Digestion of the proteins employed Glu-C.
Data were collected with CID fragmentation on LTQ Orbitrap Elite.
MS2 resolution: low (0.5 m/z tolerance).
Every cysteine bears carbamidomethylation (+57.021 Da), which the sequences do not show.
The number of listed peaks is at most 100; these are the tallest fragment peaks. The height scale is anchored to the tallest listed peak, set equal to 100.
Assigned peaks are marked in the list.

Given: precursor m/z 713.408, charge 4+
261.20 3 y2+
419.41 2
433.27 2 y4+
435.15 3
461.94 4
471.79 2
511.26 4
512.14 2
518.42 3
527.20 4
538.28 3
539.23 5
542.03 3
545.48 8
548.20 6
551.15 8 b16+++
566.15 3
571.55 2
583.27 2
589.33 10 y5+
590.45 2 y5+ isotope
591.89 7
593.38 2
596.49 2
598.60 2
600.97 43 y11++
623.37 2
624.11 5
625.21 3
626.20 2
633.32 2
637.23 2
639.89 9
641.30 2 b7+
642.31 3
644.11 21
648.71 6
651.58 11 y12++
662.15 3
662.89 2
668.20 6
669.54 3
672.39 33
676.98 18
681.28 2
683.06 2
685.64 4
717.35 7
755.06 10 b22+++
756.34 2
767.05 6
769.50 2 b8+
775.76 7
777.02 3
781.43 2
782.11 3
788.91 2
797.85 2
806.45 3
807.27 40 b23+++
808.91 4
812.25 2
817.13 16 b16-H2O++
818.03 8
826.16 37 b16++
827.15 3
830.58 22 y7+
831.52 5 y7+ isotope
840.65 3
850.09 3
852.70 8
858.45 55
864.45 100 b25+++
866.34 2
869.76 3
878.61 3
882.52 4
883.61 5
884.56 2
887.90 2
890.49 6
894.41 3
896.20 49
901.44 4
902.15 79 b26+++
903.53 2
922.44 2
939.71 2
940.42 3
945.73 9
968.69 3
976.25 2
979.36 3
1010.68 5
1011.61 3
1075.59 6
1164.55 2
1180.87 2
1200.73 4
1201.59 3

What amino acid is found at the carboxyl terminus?
Glutamate [E].

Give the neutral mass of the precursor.
M = (m/z − 1.00728) × 4 = 2849.603 Da.

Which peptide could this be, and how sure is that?
#1 QAISAGLKPKVPFLVTPGSEQIRATIE, probability 99%

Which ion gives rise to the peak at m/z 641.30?
The peak at m/z 641.30 belongs to b7+, i.e. the first 7 residues (QAISAGL), charge 1+.